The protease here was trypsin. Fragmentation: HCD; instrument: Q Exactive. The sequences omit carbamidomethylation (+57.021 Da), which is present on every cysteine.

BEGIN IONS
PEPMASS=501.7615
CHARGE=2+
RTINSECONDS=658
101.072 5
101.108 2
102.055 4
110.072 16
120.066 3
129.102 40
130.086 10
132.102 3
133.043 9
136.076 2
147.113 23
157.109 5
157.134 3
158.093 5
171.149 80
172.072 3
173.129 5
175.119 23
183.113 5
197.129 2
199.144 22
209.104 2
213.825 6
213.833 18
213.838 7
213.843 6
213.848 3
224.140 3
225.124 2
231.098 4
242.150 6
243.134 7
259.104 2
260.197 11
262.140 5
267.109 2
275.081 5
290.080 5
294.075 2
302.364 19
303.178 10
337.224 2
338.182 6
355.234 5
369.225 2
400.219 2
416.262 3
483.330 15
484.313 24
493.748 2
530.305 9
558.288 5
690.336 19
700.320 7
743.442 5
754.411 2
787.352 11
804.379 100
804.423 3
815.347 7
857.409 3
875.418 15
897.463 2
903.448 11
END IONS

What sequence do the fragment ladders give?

Precursor m/z 501.7615, charge 2+, neutral mass 1001.508 Da.

Start at 19.018 (water plus a proton) and follow the y series from the C-terminus:
y1 175.119: +156.101 = R
y2 303.178: +128.059 = Q
y3 416.262: +113.084 = L/I
y4 530.305: +114.043 = N
y5 690.336: +160.031 = C(+57.02)
y6 804.379: +114.043 = N
y7 903.448: +99.069 = V
Last y ion to MH+: 99.07 = V

The peptide VVNCNLQR is the match, with a theoretical mass of 1001.508 Da. The masses do not tell L from I, so that choice is not read from the ladders.

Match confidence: firm, 99%
Peak identities: y1 at 175.12 | y2 at 303.18 | y3 at 416.26 | y4 at 530.31 | y5 at 690.34 | y6 at 804.38 | y7 at 903.45 | b2 at 199.14 | y1-H2O at 157.11 | y1-NH3 at 158.09 | y6-NH3 at 787.35 | a2 at 171.15 | internal LQ at 242.15 | internal NC at 275.08 | Imm-Q at 101.07 | Imm-C(cam) at 133.04